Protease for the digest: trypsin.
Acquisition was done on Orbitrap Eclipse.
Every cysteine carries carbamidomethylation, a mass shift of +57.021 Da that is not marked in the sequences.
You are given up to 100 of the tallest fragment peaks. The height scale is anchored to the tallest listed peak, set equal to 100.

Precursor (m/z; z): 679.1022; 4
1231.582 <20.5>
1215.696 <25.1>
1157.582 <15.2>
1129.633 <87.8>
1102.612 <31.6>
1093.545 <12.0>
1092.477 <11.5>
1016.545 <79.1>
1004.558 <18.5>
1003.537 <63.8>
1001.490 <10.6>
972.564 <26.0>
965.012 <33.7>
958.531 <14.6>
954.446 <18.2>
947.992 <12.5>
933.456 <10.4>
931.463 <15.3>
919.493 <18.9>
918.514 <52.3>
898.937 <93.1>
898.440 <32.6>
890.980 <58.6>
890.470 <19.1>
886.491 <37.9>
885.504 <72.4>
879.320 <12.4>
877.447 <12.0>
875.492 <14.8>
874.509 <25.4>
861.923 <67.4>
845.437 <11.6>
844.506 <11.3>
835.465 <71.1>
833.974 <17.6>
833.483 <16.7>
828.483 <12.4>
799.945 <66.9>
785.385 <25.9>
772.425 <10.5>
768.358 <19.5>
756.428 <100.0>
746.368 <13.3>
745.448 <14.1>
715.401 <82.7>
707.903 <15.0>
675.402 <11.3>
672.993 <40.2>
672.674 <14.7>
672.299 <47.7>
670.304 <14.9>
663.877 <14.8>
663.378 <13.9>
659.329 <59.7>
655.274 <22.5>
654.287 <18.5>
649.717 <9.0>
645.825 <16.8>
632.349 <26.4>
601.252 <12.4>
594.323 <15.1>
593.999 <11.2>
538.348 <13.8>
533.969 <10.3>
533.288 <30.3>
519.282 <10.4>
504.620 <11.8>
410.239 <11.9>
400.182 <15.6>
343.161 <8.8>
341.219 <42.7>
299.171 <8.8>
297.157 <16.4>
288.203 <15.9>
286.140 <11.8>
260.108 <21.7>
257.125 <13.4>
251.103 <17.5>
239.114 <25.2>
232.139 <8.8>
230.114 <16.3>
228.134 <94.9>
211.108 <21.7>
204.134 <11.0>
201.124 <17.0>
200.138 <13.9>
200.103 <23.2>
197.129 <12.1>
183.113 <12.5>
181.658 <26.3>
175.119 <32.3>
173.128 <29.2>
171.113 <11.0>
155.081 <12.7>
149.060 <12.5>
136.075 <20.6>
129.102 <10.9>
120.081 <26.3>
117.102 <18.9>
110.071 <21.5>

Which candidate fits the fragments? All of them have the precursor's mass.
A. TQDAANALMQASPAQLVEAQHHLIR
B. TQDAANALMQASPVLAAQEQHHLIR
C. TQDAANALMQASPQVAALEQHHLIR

Chosen: A (TQDAANALMQASPAQLVEAQHHLIR). b and y ions matched to peaks: 18 for A, 14 for B and 14 for C.

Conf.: 0.99
Fragment annotation:
110.071 → imm. H
175.119 → y1
230.114 → b2
257.125 → internal AAN
288.203 → y2
297.157 → internal PAQ
299.171 → internal NAL
341.219 → internal QLV
410.239 → internal PAQL
504.620 → y13+++
538.348 → y4
601.252 → b6
654.287 → b7-H2O
655.274 → b7-NH3
663.378 → y11-H2O++
663.877 → y11-NH3++
672.299 → b7
675.402 → y5
707.903 → y12++
756.428 → y13++
768.358 → b8-NH3
785.385 → b8
799.945 → y14++
835.465 → y15++
874.509 → y7
890.980 → y16-NH3++
965.012 → y17++
1003.537 → y8
1102.612 → y9
1215.696 → y10